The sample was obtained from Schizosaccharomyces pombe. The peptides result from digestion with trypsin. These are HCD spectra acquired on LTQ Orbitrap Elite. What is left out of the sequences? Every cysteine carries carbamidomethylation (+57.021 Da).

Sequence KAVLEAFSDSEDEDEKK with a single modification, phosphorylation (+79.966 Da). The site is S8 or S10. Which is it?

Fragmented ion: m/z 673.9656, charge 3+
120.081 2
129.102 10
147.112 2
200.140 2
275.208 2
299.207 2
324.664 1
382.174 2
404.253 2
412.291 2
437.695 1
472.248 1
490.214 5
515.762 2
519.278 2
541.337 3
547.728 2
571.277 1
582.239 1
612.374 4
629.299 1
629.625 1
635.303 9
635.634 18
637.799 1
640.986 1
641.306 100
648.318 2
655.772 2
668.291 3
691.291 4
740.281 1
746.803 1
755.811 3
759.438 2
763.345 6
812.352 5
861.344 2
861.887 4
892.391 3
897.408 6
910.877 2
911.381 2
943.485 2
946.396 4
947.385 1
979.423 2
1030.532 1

The modification is located at S8, i.e. KAVLEAFS[Phospho]DSEDEDEKK. Ion evidence (y8 2+ at 490.214, y9 2+ at 547.728 and y8 at 979.423) fits S8, not S10.

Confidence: almost certain
What each peak is: 641.306 = precursor-H3PO4 3+; 129.102 = y1-H2O; 897.408 = y16-H3PO4 2+; 763.345 = y6; 490.214 = y8 2+; 812.352 = y14-H3PO4 2+; 861.887 = y15-H3PO4 2+; 946.396 = y16 2+; 612.374 = b6; 691.291 = y12-H3PO4 2+; 755.811 = y13-H3PO4 2+; 892.391 = y7; 541.337 = b5; 668.291 = precursor-NH3 3+; 120.081 = immonium F; 275.208 = y2; 911.381 = y15 2+ iso1; 547.728 = y9 2+; 979.423 = y8; 412.291 = b4; 299.207 = b3; 943.485 = b9-H3PO4; 655.772 = y11-H3PO4 2+; 861.344 = y14 2+; 515.762 = b10-H3PO4 2+; 147.112 = y1; 648.318 = y5; 910.877 = y15 2+; 404.253 = y3; 519.278 = y4; 200.140 = b2; 382.174 = y6 2+; 759.438 = b7; 472.248 = b9-H3PO4 2+; 637.799 = b12-H3PO4 2+; 324.664 = y5 2+; 582.239 = y10-H3PO4 2+; 437.695 = y7-H2O 2+; 740.281 = y12 2+